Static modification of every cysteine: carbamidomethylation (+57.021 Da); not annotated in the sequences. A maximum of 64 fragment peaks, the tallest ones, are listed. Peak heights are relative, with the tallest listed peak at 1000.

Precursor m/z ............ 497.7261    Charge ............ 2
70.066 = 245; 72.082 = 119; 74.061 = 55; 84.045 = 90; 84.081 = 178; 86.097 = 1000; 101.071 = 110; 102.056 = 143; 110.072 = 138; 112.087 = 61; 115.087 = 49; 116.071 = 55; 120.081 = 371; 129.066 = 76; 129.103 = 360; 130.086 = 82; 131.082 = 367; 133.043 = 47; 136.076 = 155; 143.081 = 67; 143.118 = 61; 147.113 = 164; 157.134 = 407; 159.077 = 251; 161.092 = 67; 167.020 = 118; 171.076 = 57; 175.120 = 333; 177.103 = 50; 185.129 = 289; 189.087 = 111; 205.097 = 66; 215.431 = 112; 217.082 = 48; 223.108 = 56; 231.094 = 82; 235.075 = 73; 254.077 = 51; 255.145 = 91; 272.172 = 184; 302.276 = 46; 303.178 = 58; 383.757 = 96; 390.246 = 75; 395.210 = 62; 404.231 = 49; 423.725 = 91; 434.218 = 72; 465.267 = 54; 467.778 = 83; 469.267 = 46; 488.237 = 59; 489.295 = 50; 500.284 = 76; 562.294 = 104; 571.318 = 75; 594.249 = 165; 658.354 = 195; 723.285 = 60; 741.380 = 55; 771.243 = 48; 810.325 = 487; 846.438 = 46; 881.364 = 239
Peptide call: IASECMQR (99%)
Mods: only the fixed ones | Elemental formula: C38H67N13O14S2 | Calculated mass: 993.4372 Da | Error: +0.5 ppm | Explained intensity: 40% | Protein: Pyrophosphate-dependent phosphofructose kinase (Esi_0216_0030, D7FRM0) | Location: 231-238 | Protein's organism: Ectocarpus siliculosus | Precursor neutral mass: 993.438 Da | Stretches of unproven order: S3-E4
Assignments: 84.045 = immonium E-H2O; 86.097 = immonium L/I; 101.071 = immonium Q; 102.056 = immonium E; 112.087 = immonium R-NH3; 133.043 = immonium C(cam); 157.134 = a2; 175.120 = y1; 185.129 = b2; 303.178 = y2; 434.218 = y3; 594.249 = y4; 810.325 = y6; 881.364 = y7

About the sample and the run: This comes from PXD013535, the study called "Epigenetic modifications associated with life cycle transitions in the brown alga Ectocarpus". Sample source (organism): Ectocarpus siliculosus. Proteins were digested with trypsin. MS instrument: Q Exactive HF-X | fragmentation: HCD.